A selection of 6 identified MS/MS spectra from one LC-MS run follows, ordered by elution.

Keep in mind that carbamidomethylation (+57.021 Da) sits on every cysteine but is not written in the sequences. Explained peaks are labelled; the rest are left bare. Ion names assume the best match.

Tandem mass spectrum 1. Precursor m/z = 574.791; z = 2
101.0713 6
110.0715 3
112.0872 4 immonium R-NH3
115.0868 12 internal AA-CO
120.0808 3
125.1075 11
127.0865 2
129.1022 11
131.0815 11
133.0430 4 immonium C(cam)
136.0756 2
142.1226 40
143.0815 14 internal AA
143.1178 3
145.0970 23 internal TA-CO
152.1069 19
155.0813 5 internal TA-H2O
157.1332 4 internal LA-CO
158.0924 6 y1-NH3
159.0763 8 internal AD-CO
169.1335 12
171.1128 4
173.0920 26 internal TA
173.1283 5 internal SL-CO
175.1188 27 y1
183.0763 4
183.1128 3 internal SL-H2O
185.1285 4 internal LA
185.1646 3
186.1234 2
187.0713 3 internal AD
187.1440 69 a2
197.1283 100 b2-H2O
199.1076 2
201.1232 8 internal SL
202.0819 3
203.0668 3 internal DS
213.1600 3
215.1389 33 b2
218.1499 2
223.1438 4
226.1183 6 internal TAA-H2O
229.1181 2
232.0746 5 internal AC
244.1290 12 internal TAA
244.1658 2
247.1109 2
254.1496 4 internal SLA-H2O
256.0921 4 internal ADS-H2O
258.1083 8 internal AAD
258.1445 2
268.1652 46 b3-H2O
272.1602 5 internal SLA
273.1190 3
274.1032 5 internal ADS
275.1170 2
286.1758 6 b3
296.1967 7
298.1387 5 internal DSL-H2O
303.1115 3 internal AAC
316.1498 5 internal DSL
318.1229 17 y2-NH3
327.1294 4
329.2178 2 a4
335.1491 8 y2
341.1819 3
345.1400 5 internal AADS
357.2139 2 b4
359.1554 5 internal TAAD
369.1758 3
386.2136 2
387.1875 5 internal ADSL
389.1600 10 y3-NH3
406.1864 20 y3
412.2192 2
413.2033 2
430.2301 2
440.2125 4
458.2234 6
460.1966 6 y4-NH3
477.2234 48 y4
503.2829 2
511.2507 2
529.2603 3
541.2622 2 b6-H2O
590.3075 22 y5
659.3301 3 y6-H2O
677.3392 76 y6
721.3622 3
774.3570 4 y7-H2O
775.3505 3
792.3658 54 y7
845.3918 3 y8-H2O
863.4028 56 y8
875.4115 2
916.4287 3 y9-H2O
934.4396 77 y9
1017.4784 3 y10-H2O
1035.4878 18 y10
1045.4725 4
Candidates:
1) LTAADSLAACR, probability 99%

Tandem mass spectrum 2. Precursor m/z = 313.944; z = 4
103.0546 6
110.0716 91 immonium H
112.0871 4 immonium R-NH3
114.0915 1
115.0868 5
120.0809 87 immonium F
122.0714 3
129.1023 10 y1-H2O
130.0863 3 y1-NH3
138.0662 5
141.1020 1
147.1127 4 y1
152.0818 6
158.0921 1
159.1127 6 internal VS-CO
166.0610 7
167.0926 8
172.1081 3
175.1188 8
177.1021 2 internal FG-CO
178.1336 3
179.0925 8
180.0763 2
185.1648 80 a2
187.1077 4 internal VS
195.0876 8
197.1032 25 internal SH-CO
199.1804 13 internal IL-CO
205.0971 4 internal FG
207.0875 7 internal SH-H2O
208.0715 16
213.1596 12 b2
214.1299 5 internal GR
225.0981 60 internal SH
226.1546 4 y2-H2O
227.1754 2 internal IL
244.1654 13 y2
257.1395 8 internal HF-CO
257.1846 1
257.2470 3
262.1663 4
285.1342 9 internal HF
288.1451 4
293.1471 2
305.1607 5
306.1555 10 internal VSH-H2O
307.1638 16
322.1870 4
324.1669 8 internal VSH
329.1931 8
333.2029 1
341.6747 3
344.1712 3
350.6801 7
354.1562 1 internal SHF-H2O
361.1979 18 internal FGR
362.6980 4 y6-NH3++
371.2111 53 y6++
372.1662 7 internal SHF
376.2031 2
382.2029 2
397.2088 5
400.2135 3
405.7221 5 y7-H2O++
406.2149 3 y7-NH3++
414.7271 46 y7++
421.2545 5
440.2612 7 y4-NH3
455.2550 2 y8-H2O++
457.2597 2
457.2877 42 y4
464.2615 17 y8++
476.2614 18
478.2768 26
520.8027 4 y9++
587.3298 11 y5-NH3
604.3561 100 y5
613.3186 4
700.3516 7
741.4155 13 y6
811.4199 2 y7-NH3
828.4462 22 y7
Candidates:
1) VILVSHFGRPK, probability 99%

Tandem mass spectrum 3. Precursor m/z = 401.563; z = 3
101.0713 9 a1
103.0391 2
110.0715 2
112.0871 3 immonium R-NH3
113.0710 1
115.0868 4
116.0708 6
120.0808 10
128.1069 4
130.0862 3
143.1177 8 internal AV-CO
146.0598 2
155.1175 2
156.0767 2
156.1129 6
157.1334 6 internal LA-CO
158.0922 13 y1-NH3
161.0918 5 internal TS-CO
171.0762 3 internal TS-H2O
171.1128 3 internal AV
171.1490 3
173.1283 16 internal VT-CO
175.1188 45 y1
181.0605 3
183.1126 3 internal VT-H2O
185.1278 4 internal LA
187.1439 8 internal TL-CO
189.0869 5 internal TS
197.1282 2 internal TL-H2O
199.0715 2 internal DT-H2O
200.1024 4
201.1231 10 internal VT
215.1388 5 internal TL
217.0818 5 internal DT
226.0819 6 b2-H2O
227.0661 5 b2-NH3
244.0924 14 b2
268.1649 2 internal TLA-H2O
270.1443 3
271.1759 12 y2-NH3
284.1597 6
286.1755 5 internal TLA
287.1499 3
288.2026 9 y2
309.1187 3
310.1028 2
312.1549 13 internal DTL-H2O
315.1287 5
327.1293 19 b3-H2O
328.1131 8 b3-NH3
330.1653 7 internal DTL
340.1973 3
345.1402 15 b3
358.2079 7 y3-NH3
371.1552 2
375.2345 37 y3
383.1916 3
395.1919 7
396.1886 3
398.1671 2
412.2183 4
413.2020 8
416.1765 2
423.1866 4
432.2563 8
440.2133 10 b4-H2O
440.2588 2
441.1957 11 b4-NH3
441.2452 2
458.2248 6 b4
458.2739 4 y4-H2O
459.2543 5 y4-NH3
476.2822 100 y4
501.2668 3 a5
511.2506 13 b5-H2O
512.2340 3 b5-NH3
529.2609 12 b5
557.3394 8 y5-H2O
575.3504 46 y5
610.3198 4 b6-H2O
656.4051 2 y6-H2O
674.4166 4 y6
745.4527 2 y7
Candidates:
1) QDTLAVVTSLR, probability 99%

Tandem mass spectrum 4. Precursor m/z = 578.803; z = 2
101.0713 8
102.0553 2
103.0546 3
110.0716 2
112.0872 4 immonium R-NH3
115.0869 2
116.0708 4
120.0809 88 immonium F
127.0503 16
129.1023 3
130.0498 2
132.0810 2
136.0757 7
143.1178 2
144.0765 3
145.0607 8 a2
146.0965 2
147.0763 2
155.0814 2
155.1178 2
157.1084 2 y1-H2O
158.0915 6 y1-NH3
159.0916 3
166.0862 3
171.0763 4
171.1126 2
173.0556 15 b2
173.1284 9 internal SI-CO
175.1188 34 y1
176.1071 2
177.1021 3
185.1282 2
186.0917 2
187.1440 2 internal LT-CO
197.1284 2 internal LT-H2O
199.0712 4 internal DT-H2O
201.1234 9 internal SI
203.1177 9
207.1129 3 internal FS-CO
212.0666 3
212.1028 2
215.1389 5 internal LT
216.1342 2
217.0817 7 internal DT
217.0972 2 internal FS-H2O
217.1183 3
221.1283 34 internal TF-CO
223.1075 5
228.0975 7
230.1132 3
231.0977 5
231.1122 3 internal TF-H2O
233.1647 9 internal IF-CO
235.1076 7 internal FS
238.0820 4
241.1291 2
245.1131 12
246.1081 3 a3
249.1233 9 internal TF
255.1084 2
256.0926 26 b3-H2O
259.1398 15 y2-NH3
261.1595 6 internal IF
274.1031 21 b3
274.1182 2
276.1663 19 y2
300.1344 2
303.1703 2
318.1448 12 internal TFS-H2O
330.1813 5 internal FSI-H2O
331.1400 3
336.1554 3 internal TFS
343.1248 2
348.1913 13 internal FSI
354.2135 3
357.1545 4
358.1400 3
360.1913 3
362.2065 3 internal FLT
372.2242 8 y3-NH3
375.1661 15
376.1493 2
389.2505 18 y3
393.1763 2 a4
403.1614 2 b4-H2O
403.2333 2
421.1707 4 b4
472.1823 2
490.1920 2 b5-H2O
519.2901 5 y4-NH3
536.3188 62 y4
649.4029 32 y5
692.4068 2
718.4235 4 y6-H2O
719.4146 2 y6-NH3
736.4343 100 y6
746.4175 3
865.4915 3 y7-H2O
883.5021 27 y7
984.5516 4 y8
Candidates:
1) GDTFSIFLTR, probability 99%

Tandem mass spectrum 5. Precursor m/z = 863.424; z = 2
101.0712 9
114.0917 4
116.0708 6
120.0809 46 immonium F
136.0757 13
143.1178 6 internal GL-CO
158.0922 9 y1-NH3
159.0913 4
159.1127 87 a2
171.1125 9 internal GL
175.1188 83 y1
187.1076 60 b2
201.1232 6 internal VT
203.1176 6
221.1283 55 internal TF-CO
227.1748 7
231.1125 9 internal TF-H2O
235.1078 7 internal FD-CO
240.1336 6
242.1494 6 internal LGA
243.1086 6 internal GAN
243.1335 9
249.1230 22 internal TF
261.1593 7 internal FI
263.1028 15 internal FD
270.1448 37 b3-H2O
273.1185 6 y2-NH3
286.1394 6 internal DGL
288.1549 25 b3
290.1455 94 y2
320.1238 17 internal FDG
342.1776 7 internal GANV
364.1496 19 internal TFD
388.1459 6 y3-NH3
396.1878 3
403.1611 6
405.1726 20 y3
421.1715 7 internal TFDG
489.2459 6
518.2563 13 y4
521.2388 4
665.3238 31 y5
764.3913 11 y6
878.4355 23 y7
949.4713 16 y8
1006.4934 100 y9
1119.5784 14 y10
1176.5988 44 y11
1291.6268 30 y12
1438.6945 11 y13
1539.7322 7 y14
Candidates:
1) SVTFDGLGANVFIDDR, probability 99%

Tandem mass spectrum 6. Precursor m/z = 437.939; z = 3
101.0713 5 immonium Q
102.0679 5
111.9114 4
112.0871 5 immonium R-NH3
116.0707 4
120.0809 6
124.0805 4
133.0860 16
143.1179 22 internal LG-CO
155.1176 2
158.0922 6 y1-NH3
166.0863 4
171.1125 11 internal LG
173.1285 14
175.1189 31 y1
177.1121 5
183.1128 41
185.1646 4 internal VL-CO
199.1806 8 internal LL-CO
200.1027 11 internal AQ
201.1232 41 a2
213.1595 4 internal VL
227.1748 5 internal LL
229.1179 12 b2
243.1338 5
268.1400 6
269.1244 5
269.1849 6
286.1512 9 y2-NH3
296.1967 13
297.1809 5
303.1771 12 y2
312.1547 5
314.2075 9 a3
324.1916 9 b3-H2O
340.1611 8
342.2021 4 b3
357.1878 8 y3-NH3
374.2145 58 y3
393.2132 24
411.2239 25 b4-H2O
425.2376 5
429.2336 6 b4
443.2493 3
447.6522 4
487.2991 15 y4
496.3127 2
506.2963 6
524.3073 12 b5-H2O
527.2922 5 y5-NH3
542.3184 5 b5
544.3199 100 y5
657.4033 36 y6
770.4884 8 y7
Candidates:
1) EVLSLLLGLAQR, probability 99%

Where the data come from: Organism of origin: Synechococcus elongatus PCC 7942 = FACHB-805. The study examines how thylakoid membranes and photosynthetic complexes are formed in the cyanobacterium Synechococcus elongatus PCC 7942. Thylakoid biogenesis was modulated by light: cultures were grown 14 days under growth light or high light, then the high-light culture was moved to low light for 5 days. Thylakoid membrane proteomes were compared across these stages by label-free quantification. The sample: strain: PCC 7942; material: isolated thylakoid membranes; genotype: wild type; medium: BG11; treatment: growth light (40 µmol photons m-2 s-1); time: 14 days. Digest: trypsin. Instrument used: Q Exactive.